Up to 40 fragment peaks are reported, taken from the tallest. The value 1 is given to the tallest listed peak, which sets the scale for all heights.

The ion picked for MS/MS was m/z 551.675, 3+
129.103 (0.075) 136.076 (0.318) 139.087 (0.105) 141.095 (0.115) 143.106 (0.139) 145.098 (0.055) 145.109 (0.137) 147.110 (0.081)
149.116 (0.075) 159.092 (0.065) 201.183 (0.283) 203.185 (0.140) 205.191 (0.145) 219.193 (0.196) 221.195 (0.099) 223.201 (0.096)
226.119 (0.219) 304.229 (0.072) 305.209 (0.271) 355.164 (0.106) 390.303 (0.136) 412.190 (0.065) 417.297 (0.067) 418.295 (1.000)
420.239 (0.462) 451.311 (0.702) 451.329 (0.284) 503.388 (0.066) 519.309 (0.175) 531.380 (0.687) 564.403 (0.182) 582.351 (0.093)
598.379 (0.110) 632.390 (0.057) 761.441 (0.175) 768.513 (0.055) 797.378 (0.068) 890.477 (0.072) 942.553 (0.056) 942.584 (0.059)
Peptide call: (+304.21)-LLPQEGFLK(+304.21)
Confidence: 99%
Also possible: nothing close
PTMs: an iTRAQ 8-plex tag on the N-terminus and an iTRAQ 8-plex tag on K9
Molecular formula: C64[13C]14H129N17[15N]2O19
Calculated mass: 1652.0123 Da
Intensity explained: 33%
Bond coverage: 4 of 8
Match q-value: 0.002
Species: Felis catus
Residues the ladder does not order: P3-G6, L8-K9
Annotated peaks: 418.295: b1 | 531.380: b2 | 305.209: intact tag | 564.403: y2 | 390.303: a1 | 503.388: a2 | 942.553: b6

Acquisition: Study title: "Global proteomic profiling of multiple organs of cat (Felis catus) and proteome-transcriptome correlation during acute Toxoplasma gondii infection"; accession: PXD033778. The biological material was derived from Felis catus. Sample conditions: time: 7 days post-infection. Proteolytic enzyme: trypsin. MS/MS acquired on TripleTOF 5600.